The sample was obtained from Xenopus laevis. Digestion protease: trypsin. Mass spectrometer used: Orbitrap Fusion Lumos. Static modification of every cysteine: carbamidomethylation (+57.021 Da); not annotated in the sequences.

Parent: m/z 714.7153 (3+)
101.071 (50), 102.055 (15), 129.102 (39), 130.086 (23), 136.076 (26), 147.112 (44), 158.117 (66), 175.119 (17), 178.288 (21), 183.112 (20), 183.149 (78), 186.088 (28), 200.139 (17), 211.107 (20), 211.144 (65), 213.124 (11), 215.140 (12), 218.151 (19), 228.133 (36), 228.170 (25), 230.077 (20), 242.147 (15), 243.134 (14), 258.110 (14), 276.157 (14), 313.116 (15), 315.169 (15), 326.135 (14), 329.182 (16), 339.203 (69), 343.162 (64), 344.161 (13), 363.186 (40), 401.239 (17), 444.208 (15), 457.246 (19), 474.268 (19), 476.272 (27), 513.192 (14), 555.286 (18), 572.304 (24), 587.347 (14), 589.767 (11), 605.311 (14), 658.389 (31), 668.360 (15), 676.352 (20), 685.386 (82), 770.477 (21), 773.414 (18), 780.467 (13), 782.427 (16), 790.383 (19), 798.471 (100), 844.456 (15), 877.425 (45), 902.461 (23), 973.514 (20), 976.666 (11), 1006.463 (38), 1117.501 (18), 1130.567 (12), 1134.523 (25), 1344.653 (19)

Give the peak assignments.
101.071 is immonium Q; 102.055 is immonium E; 129.102 is y1-H2O; 130.086 is y1-NH3; 147.112 is y1; 276.157 is y2; 339.203 is int(PLQ); 363.186 is y3; 444.208 is int(LESN); 476.272 is y4; 555.286 is b5-NH3; 572.304 is b5; 605.311 is y5; 668.360 is b6-NH3; 676.352 is y6; 685.386 is b6; 770.477 is a7; 780.467 is b7-H2O; 790.383 is y7; 798.471 is b7; 877.425 is y8; 1006.463 is y9; 1117.501 is y10-NH3; 1134.523 is y10; 1344.653 is y12

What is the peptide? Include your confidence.
KLESNILPLQESNAELSEK
Probability: 0.99

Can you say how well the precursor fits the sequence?
Calc. m/z 714.7145, error +1.2 ppm.

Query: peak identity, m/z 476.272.
At m/z 476.272 the ion is y4, which denotes the last 4 residues (LSEK), charge 1+.